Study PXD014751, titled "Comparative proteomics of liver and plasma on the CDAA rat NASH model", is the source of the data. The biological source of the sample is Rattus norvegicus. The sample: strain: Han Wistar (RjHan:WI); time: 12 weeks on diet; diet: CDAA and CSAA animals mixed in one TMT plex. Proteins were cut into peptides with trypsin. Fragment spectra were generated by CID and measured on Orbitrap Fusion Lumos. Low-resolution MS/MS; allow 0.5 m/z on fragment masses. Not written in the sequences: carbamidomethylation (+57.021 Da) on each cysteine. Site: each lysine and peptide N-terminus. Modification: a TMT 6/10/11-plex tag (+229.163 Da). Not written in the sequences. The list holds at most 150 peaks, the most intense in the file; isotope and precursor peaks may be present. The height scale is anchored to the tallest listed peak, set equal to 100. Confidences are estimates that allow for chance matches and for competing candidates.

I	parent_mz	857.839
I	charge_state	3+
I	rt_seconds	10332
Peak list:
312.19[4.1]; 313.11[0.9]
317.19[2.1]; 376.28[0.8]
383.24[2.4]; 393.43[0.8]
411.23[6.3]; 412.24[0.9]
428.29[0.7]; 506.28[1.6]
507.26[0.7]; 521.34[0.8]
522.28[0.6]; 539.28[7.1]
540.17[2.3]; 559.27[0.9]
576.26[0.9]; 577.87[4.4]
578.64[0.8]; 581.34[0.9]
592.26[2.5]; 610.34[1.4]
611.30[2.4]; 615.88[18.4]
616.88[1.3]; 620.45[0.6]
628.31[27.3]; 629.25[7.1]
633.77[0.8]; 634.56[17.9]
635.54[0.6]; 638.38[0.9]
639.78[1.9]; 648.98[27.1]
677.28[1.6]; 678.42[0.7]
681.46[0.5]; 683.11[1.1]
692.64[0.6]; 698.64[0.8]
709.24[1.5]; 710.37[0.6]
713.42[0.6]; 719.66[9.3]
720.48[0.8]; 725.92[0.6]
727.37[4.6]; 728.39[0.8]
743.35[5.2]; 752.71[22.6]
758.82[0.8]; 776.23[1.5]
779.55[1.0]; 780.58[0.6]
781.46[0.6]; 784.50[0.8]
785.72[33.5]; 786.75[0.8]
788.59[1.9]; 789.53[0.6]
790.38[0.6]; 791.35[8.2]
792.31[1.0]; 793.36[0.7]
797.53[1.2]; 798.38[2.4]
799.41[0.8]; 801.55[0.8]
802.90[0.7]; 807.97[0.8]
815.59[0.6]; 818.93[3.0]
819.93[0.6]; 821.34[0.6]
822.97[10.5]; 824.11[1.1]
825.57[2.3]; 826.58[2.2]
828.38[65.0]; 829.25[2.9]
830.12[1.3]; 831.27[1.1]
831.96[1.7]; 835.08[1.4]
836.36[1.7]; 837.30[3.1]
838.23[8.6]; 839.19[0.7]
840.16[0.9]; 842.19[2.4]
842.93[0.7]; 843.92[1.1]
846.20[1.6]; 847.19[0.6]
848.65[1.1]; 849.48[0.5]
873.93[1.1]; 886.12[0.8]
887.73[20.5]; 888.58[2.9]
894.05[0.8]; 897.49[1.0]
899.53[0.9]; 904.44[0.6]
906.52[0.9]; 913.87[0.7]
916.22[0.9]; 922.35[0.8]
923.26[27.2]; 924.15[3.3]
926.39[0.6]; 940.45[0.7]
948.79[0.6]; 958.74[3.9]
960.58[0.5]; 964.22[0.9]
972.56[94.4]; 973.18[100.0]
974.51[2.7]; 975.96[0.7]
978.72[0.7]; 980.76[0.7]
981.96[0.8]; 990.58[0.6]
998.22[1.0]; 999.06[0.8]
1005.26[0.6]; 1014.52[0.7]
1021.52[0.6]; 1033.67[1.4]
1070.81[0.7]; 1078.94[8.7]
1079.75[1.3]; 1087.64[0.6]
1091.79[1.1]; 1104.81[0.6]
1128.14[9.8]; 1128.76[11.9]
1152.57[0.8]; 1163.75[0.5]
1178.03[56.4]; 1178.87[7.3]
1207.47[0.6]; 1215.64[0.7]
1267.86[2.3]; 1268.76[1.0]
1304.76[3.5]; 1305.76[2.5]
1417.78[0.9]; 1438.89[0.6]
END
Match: YLPGHKLPPNVVAVPDVVQA (0.99)
Modifications: only the fixed ones; Molecular formula: C115[13C]8H197N27[15N]2O30; Theoretical neutral mass: 2570.4990 Da; Matched intensity: 63%; Cleavages seen: 10 of 19; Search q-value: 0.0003; Source protein: Glycerol-3-phosphate dehydrogenase [NAD(+)], cytoplasmic (Gpd1, O35077); Protein positions: 63-82; Taxon: Rattus norvegicus; Residues whose order the peaks leave open: Y1-K6, P8-V11, P15-D16
Peak annotations: y3 = 317.19; y6 = 628.31; y7 = 727.37; y8 = 798.38; y13 = 1304.76; b6 2+ = 577.87; b7 = 1267.86; b7 2+ = 634.56; b11 2+ = 838.23; b12 2+ = 887.73; b13 2+ = 923.26; b13 3+ = 615.88; b14 2+ = 972.56; b14 3+ = 648.98; b16 2+ = 1078.94; b16 3+ = 719.66; b17 2+ = 1128.14; b17 3+ = 752.71; b18 2+ = 1178.03; b18 3+ = 785.72; b19 3+ = 828.38; y6-NH3 = 611.30; y6 iso1 = 629.25; y7 iso1 = 728.39; y8 iso1 = 799.41; b7 iso1 = 1268.76; y13 iso1 = 1305.76